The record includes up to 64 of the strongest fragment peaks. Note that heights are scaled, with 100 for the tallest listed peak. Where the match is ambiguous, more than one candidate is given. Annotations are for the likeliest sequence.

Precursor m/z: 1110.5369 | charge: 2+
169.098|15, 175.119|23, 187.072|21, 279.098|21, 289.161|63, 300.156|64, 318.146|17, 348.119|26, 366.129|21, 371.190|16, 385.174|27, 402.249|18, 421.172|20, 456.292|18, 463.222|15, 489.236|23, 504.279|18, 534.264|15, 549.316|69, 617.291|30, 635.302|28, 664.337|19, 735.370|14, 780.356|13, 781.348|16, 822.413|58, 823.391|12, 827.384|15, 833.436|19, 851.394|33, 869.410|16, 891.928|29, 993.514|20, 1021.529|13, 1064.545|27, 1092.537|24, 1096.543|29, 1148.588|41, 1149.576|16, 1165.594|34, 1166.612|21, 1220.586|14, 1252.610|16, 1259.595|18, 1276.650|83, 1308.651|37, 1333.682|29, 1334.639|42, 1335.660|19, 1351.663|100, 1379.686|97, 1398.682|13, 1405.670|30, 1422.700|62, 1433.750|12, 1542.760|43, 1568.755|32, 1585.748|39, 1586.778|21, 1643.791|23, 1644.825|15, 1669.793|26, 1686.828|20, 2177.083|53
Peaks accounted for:
mz,ion
175.119,y1
187.072,b2
289.161,y3
300.156,b3
402.249,y4
421.172,int. YAGE
463.222,b4
534.264,b5
549.316,y5
617.291,b6-H2O
635.302,b6
664.337,y6
735.370,y7
780.356,b7-H2O
822.413,y8
827.384,b16-H2O^2
851.394,b8-H2O
869.410,b8
993.514,y9
1064.545,y10
1148.588,y11-NH3
1165.594,y11
1276.650,y12-H2O
1334.639,y13-NH3
1351.663,y13
1405.670,y14-NH3
1422.700,y14
1568.755,y15-NH3
1585.748,y15
1669.793,y16-NH3
1686.828,y16
ID: GELYATYAGETAK[Carbamyl]SADFIGGR
Confidence in the match: 90%
Molecular formula: C97H146N26O34; Theoretical neutral mass: 2219.0495 Da; Error: +4.4 ppm; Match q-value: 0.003; Order not fixed by the main ion series: G1-E2, G9-E10

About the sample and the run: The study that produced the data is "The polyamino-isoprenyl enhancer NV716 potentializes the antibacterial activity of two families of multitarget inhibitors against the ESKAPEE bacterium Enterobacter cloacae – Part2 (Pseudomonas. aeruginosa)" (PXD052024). The sample analysed here came from Pseudomonas aeruginosa BWHPSA046. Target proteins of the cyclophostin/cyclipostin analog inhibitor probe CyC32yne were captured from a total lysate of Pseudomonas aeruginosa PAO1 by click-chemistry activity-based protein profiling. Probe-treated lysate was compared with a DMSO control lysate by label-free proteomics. The sample: strain: PAO1; material: total cell lysate; extract: streptavidin enrichment of desthiobiotin-clicked proteins. Enzymatic digestion was performed using trypsin. Measurements were performed with Q Exactive Plus as the instrument. Peaks come from MaxQuant's processed lists, in which most multiply charged fragments are given as 1+.